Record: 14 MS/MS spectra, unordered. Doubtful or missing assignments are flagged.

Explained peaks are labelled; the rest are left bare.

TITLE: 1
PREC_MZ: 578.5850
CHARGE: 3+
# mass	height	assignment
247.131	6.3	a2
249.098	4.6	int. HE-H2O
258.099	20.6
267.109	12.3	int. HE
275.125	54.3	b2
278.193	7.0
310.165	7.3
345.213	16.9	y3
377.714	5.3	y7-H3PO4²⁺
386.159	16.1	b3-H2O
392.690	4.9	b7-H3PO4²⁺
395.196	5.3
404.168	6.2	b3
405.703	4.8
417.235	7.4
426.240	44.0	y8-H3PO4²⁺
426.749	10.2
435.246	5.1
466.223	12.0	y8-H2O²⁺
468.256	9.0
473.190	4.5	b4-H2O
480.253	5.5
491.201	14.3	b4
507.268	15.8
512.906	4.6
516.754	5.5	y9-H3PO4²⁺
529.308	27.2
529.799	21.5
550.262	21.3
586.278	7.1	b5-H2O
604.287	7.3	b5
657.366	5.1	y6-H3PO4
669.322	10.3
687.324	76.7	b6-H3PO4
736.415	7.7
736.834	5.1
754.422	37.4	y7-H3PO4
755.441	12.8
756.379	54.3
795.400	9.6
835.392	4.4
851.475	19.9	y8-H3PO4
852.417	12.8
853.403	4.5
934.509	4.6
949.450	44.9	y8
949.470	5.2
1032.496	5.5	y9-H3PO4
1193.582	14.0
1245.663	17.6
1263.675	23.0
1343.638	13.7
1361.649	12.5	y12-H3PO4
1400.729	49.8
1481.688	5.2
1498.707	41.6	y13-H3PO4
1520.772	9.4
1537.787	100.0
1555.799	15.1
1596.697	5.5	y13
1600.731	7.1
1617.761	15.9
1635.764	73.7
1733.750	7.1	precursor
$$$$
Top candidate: HHESIT[Phospho]PPSRS[Phospho]PTK (prob. 85%); else HHESIT[Phospho]PPS[Phospho]RSPTK (prob. 10%)
Localization is not certain.
Monoisotopic mass: 1732.7335 Da | Error: -0.2 ppm | Observed mass: 1732.733 Da | Residues whose order the peaks leave open: P7-S11, P12-K14

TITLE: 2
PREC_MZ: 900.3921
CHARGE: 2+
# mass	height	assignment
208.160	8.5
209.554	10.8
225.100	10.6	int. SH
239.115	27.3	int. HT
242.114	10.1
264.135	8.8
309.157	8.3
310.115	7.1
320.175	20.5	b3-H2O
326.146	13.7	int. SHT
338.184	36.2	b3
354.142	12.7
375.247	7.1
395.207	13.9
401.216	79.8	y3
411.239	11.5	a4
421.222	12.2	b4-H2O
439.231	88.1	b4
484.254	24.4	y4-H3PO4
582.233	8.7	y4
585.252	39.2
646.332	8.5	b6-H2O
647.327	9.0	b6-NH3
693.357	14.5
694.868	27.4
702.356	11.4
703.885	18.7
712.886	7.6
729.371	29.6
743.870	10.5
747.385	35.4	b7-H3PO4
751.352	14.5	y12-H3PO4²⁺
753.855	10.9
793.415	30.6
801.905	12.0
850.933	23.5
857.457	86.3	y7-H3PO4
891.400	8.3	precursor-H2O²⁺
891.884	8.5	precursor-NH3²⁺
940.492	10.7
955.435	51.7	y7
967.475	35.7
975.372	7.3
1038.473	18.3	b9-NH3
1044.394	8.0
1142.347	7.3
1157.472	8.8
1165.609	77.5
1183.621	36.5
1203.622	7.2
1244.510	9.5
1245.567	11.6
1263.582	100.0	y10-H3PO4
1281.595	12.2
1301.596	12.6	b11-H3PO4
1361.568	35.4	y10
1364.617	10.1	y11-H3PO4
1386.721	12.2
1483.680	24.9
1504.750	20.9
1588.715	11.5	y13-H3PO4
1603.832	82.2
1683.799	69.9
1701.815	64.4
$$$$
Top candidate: ISHTPQT[Phospho]PLYT[Phospho]PER (prob. 98%)
Monoisotopic mass: 1798.7692 Da | Error: +0.2 ppm | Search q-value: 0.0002 | Observed mass: 1798.770 Da | Residues whose order the peaks leave open: I1-H3, P5-T7, P8-Y10, P12-R14

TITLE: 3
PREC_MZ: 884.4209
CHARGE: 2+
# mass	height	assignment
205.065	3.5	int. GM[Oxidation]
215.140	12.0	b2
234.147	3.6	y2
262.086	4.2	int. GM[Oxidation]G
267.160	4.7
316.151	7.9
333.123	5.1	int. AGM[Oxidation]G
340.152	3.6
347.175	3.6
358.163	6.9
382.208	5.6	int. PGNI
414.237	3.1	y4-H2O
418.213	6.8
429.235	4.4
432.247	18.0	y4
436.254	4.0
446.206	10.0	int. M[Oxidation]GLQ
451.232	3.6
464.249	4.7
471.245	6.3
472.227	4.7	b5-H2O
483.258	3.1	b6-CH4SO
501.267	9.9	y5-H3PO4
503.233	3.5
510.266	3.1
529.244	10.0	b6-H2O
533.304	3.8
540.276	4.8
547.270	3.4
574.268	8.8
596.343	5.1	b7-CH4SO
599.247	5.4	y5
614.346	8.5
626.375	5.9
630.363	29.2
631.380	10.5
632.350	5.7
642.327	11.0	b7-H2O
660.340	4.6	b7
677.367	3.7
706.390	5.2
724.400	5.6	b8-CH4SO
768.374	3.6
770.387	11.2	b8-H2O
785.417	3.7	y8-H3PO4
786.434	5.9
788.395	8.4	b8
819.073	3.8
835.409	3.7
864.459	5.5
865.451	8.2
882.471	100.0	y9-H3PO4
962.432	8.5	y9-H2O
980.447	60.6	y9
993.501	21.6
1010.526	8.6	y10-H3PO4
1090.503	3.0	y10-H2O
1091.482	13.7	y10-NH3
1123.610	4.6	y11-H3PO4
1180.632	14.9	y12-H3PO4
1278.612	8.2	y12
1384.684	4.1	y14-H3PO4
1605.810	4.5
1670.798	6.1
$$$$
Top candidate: TLAGM[Oxidation]GLQPGNIS[Phospho]PTSK (prob. 99%)
Monoisotopic mass: 1766.8274 Da | Error: -0.1 ppm | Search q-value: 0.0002 | Observed mass: 1766.827 Da | Residues whose order the peaks leave open: T1-L2, A3-M5, G6-L7, P9-I12, P14-T15, S16-K17

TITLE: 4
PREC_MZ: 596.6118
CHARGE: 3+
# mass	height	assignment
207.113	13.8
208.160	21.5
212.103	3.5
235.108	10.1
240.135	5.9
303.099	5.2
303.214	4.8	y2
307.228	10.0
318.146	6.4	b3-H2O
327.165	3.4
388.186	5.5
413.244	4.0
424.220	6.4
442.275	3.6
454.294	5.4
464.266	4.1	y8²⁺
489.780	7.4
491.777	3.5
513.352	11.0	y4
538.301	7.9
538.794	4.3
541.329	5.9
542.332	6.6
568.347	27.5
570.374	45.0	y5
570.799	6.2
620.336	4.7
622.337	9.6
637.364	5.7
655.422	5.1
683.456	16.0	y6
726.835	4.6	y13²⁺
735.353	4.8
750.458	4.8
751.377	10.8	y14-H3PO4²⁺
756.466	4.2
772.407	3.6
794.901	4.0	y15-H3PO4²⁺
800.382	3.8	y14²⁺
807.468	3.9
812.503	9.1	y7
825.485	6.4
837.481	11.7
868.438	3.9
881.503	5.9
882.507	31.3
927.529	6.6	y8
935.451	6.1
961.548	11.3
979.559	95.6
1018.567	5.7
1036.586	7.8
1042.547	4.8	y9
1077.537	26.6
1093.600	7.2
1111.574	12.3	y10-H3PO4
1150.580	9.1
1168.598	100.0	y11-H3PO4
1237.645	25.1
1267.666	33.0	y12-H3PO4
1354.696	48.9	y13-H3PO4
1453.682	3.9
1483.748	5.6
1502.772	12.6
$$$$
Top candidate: TSFSVGS[Phospho]DDELGPIRK (prob. 98%)
Monoisotopic mass: 1786.8139 Da | Error: -0.2 ppm | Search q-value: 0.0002 | Observed mass: 1786.814 Da | Residues whose order the peaks leave open: T1-S2, S4-S7, P13-I14, R15-K16

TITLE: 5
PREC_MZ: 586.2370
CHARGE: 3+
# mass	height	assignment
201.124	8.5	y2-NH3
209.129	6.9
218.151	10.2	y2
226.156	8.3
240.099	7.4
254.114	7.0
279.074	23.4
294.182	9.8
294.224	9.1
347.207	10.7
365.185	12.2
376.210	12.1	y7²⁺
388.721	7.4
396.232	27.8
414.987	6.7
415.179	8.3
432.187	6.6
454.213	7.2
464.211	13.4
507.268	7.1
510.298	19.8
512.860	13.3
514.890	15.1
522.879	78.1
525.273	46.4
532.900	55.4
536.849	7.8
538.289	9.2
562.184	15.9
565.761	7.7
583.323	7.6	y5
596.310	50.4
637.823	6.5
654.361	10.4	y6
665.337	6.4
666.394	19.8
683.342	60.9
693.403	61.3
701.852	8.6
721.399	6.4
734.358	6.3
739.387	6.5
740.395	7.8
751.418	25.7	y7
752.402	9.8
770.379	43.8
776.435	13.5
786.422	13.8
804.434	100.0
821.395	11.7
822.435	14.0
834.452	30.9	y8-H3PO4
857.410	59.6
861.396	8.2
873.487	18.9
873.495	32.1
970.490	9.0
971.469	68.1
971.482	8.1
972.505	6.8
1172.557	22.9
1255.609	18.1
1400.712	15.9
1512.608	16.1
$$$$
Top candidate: SAES[Phospho]PSWT[Phospho]PAEHVAK (prob. 40%); else S[Phospho]AES[Phospho]PSWTPAEHVAK (prob. 15%); else SAES[Phospho]PS[Phospho]WTPAEHVAK (prob. 15%); else S[Phospho]AESPSWT[Phospho]PAEHVAK (prob. 10%); else something unlisted (prob. 20%)
Localization is not certain.
Observed mass: 1755.689 Da

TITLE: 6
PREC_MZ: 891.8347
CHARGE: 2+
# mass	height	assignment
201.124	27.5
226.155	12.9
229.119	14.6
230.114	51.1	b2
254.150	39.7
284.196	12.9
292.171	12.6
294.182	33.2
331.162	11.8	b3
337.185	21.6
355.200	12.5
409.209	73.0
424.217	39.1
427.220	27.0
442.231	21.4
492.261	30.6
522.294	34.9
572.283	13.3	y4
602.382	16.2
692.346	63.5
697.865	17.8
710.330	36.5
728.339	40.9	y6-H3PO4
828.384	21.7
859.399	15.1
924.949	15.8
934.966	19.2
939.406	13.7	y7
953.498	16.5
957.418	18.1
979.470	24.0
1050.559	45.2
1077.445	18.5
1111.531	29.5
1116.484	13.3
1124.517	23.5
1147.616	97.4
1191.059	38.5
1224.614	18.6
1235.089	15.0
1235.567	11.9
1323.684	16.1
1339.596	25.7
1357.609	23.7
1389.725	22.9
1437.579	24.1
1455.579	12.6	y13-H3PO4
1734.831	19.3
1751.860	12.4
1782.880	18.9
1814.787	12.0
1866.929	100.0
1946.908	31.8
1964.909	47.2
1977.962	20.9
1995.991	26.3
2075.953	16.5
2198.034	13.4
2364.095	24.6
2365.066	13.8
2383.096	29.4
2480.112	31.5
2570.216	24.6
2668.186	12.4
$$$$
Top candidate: TQTGDS[Phospho]SSISS[Phospho]FSYR (prob. 55%); else TQTGDS[Phospho]SSIS[Phospho]SFSYR (prob. 10%); else TQTGDSS[Phospho]SISS[Phospho]FSYR (prob. 5%); else TQTGDSSS[Phospho]ISS[Phospho]FSYR (prob. 5%); else something unlisted (prob. 25%)
Localization is not certain.
Observed mass: 1781.655 Da

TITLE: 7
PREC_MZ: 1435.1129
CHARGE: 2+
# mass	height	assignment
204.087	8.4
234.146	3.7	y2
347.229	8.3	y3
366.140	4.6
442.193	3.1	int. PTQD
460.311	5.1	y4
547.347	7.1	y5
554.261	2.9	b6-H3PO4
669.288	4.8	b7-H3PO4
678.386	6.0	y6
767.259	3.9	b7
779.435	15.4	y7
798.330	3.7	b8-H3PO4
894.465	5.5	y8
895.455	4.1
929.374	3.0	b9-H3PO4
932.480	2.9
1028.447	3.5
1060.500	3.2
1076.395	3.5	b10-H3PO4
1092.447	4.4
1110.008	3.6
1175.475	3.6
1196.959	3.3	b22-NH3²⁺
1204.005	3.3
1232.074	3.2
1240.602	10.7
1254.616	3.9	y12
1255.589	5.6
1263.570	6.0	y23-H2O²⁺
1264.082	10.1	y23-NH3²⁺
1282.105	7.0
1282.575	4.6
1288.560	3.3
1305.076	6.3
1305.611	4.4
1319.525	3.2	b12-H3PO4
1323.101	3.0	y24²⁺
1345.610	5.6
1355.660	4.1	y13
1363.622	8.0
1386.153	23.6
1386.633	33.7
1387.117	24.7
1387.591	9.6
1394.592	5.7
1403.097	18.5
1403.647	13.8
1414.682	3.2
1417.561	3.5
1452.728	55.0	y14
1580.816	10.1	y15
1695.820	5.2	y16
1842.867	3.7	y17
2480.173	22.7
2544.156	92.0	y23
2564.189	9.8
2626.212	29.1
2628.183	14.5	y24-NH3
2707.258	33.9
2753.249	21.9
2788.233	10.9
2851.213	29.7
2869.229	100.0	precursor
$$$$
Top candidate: S[Phospho]GTPTQDEMM[Oxidation]DKPTSSSVDTMSLLSK (prob. 90%)
Monoisotopic mass: 2868.2116 Da | Error: -0.1 ppm | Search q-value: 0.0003 | Observed mass: 2868.211 Da | Residues whose order the peaks leave open: S1-G2, P4-D7, E8-M9, S15-V18, S25-K26

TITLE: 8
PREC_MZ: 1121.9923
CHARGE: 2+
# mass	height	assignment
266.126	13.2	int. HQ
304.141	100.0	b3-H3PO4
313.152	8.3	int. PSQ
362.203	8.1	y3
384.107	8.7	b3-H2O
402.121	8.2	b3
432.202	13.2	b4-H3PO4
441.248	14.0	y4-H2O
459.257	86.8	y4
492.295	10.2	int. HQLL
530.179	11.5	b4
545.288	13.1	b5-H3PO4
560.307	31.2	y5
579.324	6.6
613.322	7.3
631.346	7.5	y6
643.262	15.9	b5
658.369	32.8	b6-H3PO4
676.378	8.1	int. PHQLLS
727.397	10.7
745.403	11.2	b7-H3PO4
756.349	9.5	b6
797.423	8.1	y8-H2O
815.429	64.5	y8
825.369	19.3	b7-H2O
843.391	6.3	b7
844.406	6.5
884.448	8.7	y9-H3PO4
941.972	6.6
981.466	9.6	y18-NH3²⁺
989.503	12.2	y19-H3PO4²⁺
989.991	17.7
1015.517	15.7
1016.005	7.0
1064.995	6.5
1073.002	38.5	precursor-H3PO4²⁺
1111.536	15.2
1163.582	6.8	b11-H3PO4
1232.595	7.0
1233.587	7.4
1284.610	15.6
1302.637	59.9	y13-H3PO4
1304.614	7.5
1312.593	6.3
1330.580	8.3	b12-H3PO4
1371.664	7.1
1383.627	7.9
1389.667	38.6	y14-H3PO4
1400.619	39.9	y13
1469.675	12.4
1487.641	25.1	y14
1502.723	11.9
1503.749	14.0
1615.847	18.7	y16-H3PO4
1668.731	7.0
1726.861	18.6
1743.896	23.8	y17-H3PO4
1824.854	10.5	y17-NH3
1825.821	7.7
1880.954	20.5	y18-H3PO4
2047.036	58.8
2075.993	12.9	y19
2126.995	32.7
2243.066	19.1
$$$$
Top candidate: S[Phospho]PHQLLSPSSFS[Phospho]PSATPSQK (prob. 95%)
Monoisotopic mass: 2241.9708 Da | Error: -0.4 ppm | Observed mass: 2241.970 Da | Residues whose order the peaks leave open: P2-H3, P8-S12, P13-S14, S18-K20

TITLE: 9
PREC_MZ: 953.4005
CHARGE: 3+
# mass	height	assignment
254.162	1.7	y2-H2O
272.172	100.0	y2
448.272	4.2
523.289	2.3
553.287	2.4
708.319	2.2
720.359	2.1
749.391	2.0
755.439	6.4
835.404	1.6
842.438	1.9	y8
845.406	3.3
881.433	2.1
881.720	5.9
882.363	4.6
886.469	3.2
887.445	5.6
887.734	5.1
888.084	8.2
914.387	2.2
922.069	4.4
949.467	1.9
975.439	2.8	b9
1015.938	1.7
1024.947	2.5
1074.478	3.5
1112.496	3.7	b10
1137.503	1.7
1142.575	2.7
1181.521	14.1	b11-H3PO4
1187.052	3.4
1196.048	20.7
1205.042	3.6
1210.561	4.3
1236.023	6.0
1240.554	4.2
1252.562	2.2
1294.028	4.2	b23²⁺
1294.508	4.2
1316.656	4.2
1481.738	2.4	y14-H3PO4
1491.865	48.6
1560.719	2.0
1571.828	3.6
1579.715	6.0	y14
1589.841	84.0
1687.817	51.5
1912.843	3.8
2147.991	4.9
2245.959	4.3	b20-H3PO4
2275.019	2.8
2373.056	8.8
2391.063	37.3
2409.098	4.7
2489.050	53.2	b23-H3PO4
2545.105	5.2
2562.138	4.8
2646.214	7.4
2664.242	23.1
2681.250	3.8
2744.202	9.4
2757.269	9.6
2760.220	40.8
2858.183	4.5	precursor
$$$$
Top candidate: SESGTDLREHS[Phospho]PSES[Phospho]EKEVVGADPR (prob. 35%); else S[Phospho]ESGTDLREHSPSES[Phospho]EKEVVGADPR (prob. 20%); else SESGTDLREHS[Phospho]PS[Phospho]ESEKEVVGADPR (prob. 15%); else S[Phospho]ESGTDLREHSPS[Phospho]ESEKEVVGADPR (prob. 15%)
Localization is not certain.
Observed mass: 2857.180 Da

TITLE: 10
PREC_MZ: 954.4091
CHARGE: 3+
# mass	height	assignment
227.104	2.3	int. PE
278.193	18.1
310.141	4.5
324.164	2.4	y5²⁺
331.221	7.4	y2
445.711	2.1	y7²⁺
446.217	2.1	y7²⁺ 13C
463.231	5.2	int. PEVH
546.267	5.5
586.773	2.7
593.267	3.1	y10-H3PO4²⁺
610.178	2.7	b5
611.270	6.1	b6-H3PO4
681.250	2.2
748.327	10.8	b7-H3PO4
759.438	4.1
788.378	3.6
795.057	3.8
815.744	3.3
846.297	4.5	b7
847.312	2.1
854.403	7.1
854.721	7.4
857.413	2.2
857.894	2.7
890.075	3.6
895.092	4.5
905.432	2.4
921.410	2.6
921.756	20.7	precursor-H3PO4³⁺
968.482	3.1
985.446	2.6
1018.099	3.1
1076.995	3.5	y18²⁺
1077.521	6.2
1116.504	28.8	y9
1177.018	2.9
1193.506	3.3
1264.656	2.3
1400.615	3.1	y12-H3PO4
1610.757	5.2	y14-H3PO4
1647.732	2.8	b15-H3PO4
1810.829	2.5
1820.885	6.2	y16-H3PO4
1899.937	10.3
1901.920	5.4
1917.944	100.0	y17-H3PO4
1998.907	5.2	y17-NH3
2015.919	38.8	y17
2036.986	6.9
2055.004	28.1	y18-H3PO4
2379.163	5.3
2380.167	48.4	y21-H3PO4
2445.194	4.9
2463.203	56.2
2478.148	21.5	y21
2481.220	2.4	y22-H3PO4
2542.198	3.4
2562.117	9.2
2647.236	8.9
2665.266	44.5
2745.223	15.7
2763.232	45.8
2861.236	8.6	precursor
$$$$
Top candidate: S[Phospho]DTPEVHPPLPISQS[Phospho]PENESNDRR (prob. 75%); else SDT[Phospho]PEVHPPLPISQS[Phospho]PENESNDRR (prob. 20%)
Localization is not certain.
Observed mass: 2860.205 Da

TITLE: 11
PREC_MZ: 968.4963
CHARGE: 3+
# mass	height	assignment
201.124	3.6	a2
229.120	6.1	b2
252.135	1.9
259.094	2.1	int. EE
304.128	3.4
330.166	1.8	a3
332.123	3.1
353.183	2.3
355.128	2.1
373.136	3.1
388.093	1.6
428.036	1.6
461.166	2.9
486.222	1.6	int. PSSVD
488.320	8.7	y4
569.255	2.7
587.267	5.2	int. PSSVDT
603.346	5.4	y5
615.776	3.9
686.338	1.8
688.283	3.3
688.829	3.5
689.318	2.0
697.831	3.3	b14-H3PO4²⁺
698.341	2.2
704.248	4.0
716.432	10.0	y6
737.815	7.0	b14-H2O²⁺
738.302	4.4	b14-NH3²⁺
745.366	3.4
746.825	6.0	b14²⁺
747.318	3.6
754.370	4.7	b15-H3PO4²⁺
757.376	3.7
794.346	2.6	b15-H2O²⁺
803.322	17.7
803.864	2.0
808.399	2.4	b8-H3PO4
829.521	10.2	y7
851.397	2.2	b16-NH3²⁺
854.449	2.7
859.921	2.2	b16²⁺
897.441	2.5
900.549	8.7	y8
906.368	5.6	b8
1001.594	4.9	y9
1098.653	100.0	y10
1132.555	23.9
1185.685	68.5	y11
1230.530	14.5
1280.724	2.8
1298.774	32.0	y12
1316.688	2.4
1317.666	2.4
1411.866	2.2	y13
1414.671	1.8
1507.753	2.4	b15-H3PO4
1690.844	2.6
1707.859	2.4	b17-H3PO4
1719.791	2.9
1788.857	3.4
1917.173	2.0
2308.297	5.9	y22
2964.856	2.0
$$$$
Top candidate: VEEAS[Phospho]PGRPSSVDTLLSPTALIDSILR (prob. 98%)
Monoisotopic mass: 2902.4689 Da | Error: -0.6 ppm | Observed mass: 2902.467 Da | Residues whose order the peaks leave open: V1-E2, E3-S5, P6-R8, P9-T14, S24-R27

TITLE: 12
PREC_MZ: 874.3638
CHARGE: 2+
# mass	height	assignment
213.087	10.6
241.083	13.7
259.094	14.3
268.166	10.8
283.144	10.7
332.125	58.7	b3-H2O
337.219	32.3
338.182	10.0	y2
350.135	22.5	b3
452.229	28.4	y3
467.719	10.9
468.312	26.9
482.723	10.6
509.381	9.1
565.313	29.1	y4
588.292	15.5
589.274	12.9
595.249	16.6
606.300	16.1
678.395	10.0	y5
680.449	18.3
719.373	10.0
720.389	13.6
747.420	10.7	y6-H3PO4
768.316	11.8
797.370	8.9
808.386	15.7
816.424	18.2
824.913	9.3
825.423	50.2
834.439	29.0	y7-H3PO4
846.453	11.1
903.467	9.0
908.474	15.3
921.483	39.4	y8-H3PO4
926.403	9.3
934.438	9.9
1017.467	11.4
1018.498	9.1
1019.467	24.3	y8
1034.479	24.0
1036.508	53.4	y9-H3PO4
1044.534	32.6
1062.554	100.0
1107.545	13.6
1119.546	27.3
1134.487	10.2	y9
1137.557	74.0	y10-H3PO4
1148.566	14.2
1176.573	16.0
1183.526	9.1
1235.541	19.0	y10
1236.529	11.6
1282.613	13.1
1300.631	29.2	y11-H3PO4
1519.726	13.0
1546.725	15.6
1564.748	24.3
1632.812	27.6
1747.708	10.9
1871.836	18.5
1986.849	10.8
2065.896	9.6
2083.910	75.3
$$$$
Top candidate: DSFYTDSSS[Phospho]ILNYR (prob. 85%); else DSFYTDSS[Phospho]SILNYR (prob. 10%)
Localization is not certain.
Monoisotopic mass: 1746.7138 Da | Error: -0.4 ppm | Observed mass: 1746.713 Da | Residues whose order the peaks leave open: D1-F3, S7-S9, Y13-R14

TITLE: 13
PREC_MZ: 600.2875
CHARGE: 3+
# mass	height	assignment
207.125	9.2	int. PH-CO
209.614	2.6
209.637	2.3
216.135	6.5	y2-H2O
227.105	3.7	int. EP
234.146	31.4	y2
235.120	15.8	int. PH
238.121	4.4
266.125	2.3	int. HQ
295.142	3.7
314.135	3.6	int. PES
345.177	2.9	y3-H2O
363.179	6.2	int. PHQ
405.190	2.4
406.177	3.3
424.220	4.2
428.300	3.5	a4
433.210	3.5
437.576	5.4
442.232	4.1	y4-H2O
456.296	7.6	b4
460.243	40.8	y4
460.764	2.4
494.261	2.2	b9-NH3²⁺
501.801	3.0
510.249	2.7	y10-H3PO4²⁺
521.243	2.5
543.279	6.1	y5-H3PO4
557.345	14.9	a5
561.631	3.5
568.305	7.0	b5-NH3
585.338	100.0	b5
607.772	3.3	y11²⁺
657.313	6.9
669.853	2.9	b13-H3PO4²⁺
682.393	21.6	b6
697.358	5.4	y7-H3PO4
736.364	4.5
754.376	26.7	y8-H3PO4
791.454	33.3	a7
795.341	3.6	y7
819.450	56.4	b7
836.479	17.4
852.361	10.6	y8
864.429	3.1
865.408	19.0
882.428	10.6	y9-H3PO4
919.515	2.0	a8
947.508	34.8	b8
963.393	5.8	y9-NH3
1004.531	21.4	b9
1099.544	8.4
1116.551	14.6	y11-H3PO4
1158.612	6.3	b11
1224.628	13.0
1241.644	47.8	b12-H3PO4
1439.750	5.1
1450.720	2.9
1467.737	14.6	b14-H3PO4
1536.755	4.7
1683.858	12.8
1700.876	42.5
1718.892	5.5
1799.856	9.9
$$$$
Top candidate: RVSLEPHQGPGT[Phospho]PESK (prob. 99%)
Monoisotopic mass: 1797.8411 Da | Error: -0.2 ppm | Observed mass: 1797.841 Da | Residues whose order the peaks leave open: R1-L4, P10-G11, P13-E14, S15-K16

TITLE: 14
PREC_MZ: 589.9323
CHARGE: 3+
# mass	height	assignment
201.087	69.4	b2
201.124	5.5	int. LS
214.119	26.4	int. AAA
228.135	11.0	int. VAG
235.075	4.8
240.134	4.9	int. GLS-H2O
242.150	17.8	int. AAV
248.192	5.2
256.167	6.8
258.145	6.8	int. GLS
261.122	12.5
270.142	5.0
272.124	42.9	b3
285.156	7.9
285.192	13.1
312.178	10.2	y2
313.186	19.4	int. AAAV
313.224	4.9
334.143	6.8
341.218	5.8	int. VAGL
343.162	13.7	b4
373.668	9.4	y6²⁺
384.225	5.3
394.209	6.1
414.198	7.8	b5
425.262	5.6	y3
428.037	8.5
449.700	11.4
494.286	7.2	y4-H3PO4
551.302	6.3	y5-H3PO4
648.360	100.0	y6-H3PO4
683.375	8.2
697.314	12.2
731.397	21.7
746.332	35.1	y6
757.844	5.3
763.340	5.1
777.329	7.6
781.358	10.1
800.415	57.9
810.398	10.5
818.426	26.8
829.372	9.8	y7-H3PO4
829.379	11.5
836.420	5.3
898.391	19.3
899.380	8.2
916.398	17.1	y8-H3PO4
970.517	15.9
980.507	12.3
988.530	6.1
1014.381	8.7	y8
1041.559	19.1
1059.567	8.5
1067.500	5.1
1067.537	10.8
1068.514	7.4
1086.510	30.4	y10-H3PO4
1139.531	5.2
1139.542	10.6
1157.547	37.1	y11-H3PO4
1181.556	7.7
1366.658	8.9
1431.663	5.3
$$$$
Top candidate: AEAAAVAGLST[Phospho]PGS[Phospho]LHR (prob. 90%); else AEAAAVAGLS[Phospho]TPGS[Phospho]LHR (prob. 10%)
Localization is not certain.
Monoisotopic mass: 1766.7754 Da | Error: -0.2 ppm | Observed mass: 1766.775 Da | Residues whose order the peaks leave open: A1-E2, V6-L9, S10-T11, P12-S14, H16-R17

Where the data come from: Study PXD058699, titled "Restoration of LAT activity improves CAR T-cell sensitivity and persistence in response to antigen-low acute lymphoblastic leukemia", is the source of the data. Sample: Homo sapiens. The study asks why CD22BBz CAR T-cells respond poorly to antigen-low leukemia, using SILAC phosphoproteomics. CD22BBz CAR Jurkat cells were co-incubated for 15 minutes with NALM6 cells expressing wild-type or low CD22. Heavy and light CAR-Jurkat cells were mixed per replicate, with label-flip in two of four replicates. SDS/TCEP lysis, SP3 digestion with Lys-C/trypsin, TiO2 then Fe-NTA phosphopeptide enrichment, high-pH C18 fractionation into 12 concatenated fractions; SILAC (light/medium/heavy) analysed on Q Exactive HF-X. The enzyme used for digestion was trypsin. Instrument = Q Exactive HF-X. The software merged each recognised isotope cluster into one peak at charge 1.